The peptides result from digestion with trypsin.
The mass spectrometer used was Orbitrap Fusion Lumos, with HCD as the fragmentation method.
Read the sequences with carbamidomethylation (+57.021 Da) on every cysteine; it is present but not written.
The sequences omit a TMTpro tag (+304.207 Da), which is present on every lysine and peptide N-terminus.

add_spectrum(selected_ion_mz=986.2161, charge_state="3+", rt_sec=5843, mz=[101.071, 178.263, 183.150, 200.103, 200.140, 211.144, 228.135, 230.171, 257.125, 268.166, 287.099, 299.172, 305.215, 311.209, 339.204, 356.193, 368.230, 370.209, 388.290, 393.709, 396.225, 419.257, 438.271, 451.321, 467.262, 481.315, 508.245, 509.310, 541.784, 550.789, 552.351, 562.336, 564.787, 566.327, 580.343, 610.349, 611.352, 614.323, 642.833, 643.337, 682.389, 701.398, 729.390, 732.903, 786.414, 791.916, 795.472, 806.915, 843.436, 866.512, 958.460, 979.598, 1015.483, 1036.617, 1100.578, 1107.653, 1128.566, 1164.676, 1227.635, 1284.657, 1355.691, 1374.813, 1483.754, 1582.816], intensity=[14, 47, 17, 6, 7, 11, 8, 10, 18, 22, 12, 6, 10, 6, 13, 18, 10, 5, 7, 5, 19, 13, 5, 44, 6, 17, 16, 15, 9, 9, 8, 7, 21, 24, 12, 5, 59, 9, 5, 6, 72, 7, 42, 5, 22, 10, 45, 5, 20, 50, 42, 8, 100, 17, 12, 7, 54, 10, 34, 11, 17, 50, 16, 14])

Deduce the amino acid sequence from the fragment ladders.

Precursor neutral mass is 2955.626 Da (m/z 986.2161, charge state 3+).

Beginning at water plus a proton (19.018), read the y ions from the C-terminus:
y1 451.321: +432.303 = K(+304.21)
y2 611.352: +160.031 = C(+57.02)
y3 682.389: +71.037 = A
y4 795.472: +113.083 = L/I
y5 866.512: +71.040 = A
y6 979.598: +113.086 = L/I
y7 1036.617: +57.019 = G
y8 1107.653: +71.036 = A
y9 1164.676: +57.023 = G
y11 1374.813: +210.137 = a gap that could be L/I + P
Delta (MH+ - last y): 1581.82 = an unread stretch

Series: b; read from: N-terminus; start: a proton (1.007):
b1 419.257: +418.250 = N with the terminal +304.21
b2 566.327: +147.070 = F
b3 729.390: +163.063 = Y
b4 786.414: +57.024 = G
b5 843.436: +57.022 = G
b6 958.460: +115.024 = tentatively D
b7 1015.483: +57.023 = G
b8 1128.566: +113.083 = L/I
b9 1227.635: +99.069 = V
b10 1284.657: +57.022 = G
b11 1355.691: +71.034 = A
b12 1483.754: +128.063 = Q
b13 1582.816: +99.062 = V

Result: NFYGG[115.024 Da]GLVGAQV[210.137 Da]GAGLALACK, incomplete where a mass is shown. I and L are not distinguished.

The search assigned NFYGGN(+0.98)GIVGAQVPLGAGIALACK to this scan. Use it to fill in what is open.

The gap of 115.024 is N(+0.98), calculated 115.027.
The gap of 210.137 is PL, calculated 210.137.
Peptide mass: 2955.614 Da (calculated).

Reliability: very high, 99%
Peak annotations:
- y1, 451.32
- y2, 611.35
- y3, 682.39
- y4, 795.47
- y5, 866.51
- y6, 979.60
- y7, 1036.62
- y8, 1107.65
- y9, 1164.68
- y11, 1374.81
- b1, 419.26
- b2, 566.33
- b3, 729.39
- b4, 786.41
- b5, 843.44
- b6, 958.46
- b7, 1015.48
- b8, 1128.57
- b9, 1227.64
- b10, 1284.66
- b11, 1355.69
- b12, 1483.75
- b13, 1582.82
- a3, 701.40
- a8, 1100.58
- internal PL-CO, 183.15
- internal AQ, 200.10
- internal QV-CO, 200.14
- internal PL, 211.14
- internal QV, 228.14
- internal GAQ, 257.13
- internal PLG, 268.17
- internal GGN(+0.98)G, 287.10
- internal AQV, 299.17
- internal PLGA, 339.20
- internal VGAQ, 356.19
- internal AQVP, 396.23
- internal QVPL, 438.27
- internal PLGAGI, 509.31
- imm Q, 101.07
- whole tag, 305.22